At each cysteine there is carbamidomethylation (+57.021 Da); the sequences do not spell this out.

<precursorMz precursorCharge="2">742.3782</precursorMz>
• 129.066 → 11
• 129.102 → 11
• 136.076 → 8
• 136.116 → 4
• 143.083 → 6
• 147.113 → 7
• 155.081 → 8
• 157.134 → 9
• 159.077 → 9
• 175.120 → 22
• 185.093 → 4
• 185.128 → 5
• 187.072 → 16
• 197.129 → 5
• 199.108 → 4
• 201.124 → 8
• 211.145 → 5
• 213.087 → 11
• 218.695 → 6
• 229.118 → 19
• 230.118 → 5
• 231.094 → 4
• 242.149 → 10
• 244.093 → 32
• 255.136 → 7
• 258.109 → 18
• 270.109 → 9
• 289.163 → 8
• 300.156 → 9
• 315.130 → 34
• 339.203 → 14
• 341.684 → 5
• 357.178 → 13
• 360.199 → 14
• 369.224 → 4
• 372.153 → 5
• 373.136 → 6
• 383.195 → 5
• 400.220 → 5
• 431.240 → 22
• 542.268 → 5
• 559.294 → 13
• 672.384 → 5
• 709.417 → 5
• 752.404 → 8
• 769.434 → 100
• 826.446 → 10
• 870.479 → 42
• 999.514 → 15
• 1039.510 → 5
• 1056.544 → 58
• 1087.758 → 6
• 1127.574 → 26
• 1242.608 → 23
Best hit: GAIDAGETPLQAANR
ID confidence: confident, 99%
Modifications: none | Elemental formula: C61H102N20O23 | Theoretical neutral mass: 1482.7427 Da | Precursor error: -0.6 ppm | Bond coverage: 13 of 14 | Protein match: ADP compounds hydrolase (nudE, B4F029) | Organism: Proteus mirabilis | Order not shown by the fragments: G1-A2
Peak assignments:
129.066: b2
143.083: internal AA
157.134: internal AI-CO
159.077: internal DA-CO
175.120: y1
185.128: internal AI
187.072: internal DA
199.108: internal TP
201.124: internal ID-CO
211.145: internal PL
229.118: internal ID
242.149: b3
244.093: internal DAG
258.109: internal AGE
289.163: y2
300.156: internal AID
339.203: internal PLQ
357.178: b4
360.199: y3
373.136: internal DAGE
431.240: y4
542.268: y5-NH3
559.294: y5
672.384: y6
752.404: y7-NH3
769.434: y7
870.479: y8
999.514: y9
1039.510: y10-NH3
1056.544: y10
1127.574: y11
1242.608: y12

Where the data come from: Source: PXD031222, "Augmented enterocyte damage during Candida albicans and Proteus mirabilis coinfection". The study's record names Candida albicans and Proteus mirabilis HI4320. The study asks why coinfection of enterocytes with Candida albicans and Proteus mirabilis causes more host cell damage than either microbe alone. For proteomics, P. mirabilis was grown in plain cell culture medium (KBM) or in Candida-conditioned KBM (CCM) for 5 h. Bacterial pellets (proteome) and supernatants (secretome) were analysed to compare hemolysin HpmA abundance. Recorded for this sample: strain: HI4320; medium: KBM cell culture medium; treatment: none (unconditioned medium); time: 5 h. Protease used: trypsin. Acquired on Q Exactive HF.